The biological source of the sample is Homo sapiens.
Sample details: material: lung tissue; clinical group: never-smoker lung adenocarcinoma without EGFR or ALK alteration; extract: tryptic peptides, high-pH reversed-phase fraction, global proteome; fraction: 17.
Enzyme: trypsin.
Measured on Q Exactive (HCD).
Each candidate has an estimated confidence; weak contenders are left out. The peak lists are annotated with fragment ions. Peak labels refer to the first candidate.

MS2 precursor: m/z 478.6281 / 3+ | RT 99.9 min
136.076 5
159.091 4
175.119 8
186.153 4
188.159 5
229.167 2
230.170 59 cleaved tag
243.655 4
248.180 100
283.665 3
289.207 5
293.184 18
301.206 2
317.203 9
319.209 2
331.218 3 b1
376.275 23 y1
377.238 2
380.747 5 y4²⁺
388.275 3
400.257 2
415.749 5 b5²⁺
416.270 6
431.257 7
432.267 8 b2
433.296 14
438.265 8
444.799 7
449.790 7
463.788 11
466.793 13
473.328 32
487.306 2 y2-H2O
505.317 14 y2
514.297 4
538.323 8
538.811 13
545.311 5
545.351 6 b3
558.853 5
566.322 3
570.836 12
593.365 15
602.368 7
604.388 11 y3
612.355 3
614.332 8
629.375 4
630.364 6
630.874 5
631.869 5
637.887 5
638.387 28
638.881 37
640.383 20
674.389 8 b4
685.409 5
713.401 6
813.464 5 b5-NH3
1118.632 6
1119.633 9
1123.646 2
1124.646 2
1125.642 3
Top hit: [+229.1629]-TTLERVEK[+229.1629]
P(correct): 0.90
Next best: -
Formula: C57[13C]8H114N14[15N]2O19
Error: -2.1 ppm
Explained intensity: 23%
Bond coverage: 7 of 7
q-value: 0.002
From protein: Alpha-mannosidase 2C1 (MAN2C1, Q9NTJ4)
Species: Homo sapiens